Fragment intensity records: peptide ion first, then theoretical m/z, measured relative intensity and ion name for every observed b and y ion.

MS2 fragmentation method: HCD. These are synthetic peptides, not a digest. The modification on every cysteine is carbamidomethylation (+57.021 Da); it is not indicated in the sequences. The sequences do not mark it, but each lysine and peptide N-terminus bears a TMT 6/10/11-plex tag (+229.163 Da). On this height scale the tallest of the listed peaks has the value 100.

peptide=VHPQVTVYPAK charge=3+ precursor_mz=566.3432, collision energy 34
272.686|28 <y3 2+>, 282.179|2 <b3 2+>, 329.239|8 <b1>
346.208|51 <b4 2+>, 354.218|8 <y4 2+>, 376.276|21 <y1>
395.742|30 <b5 2+>, 446.266|34 <b6 2+>, 447.313|17 <y2>
466.298|48 <b2>, 495.800|11 <b7 2+>, 544.366|100 <y3>
563.350|4 <b3>, 577.332|2 <b8 2+>, 691.409|5 <b4>
707.429|35 <y4>, 790.477|3 <b5>, 806.497|7 <y5>
891.525|3 <b6>, 907.545|8 <y6>, 990.593|4 <b7>
1006.613|2 <y7>, 1153.657|2 <b8>

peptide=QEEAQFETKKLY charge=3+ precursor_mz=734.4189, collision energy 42
120.081|17 <imm. F>, 358.229|59 <b1>, 487.271|66 <b2>
555.868|9 <y5 2+>, 616.314|100 <b3>, 652.423|38 <y3>
687.351|57 <b4>, 775.417|16 <b9 2+>, 793.471|5 <y9 2+>
815.410|75 <b5>, 962.478|29 <b6>, 1009.681|11 <y4>
1091.521|35 <b7>, 1110.729|15 <y5>, 1192.568|19 <b8>
1239.771|8 <y6>, 1386.840|10 <y7>

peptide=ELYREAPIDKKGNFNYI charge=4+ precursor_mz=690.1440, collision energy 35
396.234|33 <b4 2+>, 460.756|17 <b5 2+>, 658.856|100 <b9 2+>
721.432|50 <y8 2+>, 884.014|17 <y11 2+>

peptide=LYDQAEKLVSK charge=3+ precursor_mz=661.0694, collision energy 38
343.254|69 <b1>, 376.276|71 <y1>, 463.308|73 <y2>
506.318|23 <b2>, 516.863|38 <y5 2+>, 562.376|46 <y3>
581.384|12 <y6 2+>, 616.903|17 <y7 2+>, 621.345|96 <b3>
653.874|48 <b7 2+>, 675.460|38 <y4>, 680.932|100 <y8 2+>
710.416|42 <b8 2+>, 738.445|35 <y9 2+>, 749.403|19 <b4>
759.950|33 <b9 2+>, 803.466|19 <b10 2+>, 819.977|58 <y10 2+>
949.483|15 <b6>

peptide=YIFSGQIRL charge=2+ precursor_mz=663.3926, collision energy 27
288.203|7 <y2>, 393.234|78 <b1>, 401.287|6 <y3>
506.318|52 <b2>, 586.367|6 <y5>, 597.845|100 <b8 2+>
653.386|30 <b3>, 673.399|20 <y6>, 740.418|20 <b4>
820.468|49 <y7>, 925.498|42 <b6>, 933.552|40 <y8>
1038.582|17 <b7>

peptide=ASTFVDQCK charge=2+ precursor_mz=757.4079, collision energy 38
301.207|52 <b1>, 376.276|78 <y1>, 388.239|42 <b2>
489.287|38 <b3>, 536.306|34 <y2>, 636.355|49 <b4>
664.365|100 <y3>, 735.424|37 <b5>, 779.392|48 <y4>
850.451|96 <b6>, 878.460|24 <y5>, 978.509|12 <b7>
1025.529|17 <y6>, 1126.576|14 <y7>, 1138.540|8 <b8>
1213.608|24 <y8>

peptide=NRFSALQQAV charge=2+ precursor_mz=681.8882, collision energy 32
118.086|6 <y1>, 189.123|9 <y2>, 317.182|5 <y3>
344.213|1 <b1>, 403.230|4 <b5 2+>, 445.241|1 <y4>
459.772|8 <b6 2+>, 500.314|2 <b2>, 523.801|37 <b7 2+>
587.830|100 <b8 2+>, 623.349|61 <b9 2+>, 734.415|1 <b4>
805.452|4 <b5>, 918.536|9 <b6>, 1019.563|3 <y9>
1046.594|16 <b7>, 1174.653|2 <b8>

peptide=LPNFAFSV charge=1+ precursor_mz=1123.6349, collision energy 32
205.118|2 <y2>, 343.254|100 <b1>, 352.187|3 <y3>
440.307|5 <b2>, 554.350|18 <b3>, 570.292|2 <y5>
701.418|26 <b4>, 772.456|32 <b5>, 781.388|18 <y7>
919.524|16 <b6>, 1006.556|7 <b7>

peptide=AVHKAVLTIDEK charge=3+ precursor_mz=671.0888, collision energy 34
301.207|22 <b1>, 376.276|33 <y1>, 400.276|22 <b2>
447.800|33 <b4 2+>, 483.318|67 <b5 2+>, 505.318|56 <y2>
532.853|100 <b6 2+>, 537.335|11 <b3>, 589.395|67 <b7 2+>
620.345|33 <y3>, 639.919|22 <b8 2+>, 696.461|11 <b9 2+>
733.429|22 <y4>, 737.966|11 <y9 2+>, 753.974|44 <b10 2+>
806.495|22 <y10 2+>, 834.477|33 <y5>, 856.030|11 <y11 2+>
947.561|33 <y6>

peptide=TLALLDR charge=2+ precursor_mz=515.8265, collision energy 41
175.119|100 <y1>, 290.146|5 <y2>, 331.218|22 <b1>
403.230|4 <y3>, 444.302|26 <b2>, 515.339|74 <b3>
587.351|10 <y5>, 628.423|46 <b4>, 700.435|11 <y6>
741.507|7 <b5>, 856.534|17 <b6>

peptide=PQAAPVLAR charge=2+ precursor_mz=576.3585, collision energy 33
175.119|100 <y1>, 246.156|7 <y2>, 359.240|5 <y3>
455.282|18 <b2>, 526.319|25 <b3>, 555.361|20 <y5>
597.356|62 <b4>, 626.398|17 <y6>, 694.409|4 <b5>
697.436|13 <y7>, 793.477|43 <b6>, 825.494|8 <y8>
906.561|26 <b7>, 977.598|21 <b8>

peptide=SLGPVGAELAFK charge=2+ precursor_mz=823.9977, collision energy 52
317.202|100 <b1>, 376.276|17 <y1>, 430.286|23 <b2>
487.308|32 <b3>, 523.344|7 <y2>, 584.361|3 <b4>
594.381|4 <y3>, 683.429|5 <b5>, 707.465|1 <y4>
740.450|7 <b6>, 811.488|3 <b7>, 940.530|2 <b8>

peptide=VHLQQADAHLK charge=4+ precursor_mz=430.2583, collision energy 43
233.652|18 <b2 2+>, 290.194|4 <b3 2+>, 313.713|21 <y3 2+>
329.239|92 <b1>, 349.232|3 <y4 2+>, 354.224|24 <b4 2+>
376.276|84 <y1>, 406.745|2 <y5 2+>, 418.253|13 <b5 2+>
442.264|1 <y6 2+>, 453.772|2 <b6 2+>, 466.298|100 <b2>
489.360|77 <y2>, 511.285|8 <b7 2+>, 579.382|21 <b3>
626.419|8 <y3>, 697.456|3 <y4>, 707.440|8 <b4>
812.483|2 <y5>, 1021.563|2 <b7>

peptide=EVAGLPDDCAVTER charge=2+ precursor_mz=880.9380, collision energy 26
175.119|28 <y1>, 304.162|2 <y2>, 359.213|45 <b1>
405.209|7 <y3>, 458.281|42 <b2>, 504.278|3 <y4>
529.318|41 <b3>, 531.730|2 <y9 2+>, 575.315|3 <y5>
586.340|31 <b4>, 699.424|100 <b5>, 735.345|70 <y6>
850.372|55 <y7>, 911.504|41 <b7>, 965.399|3 <y8>
1026.531|47 <b8>, 1062.452|87 <y9>, 1175.536|8 <y10>
1186.561|4 <b9>, 1232.558|34 <y11>, 1257.598|7 <b10>
1303.595|36 <y12>, 1356.667|13 <b11>, 1402.663|28 <y13>
1457.714|3 <b12>, 1586.757|11 <b13>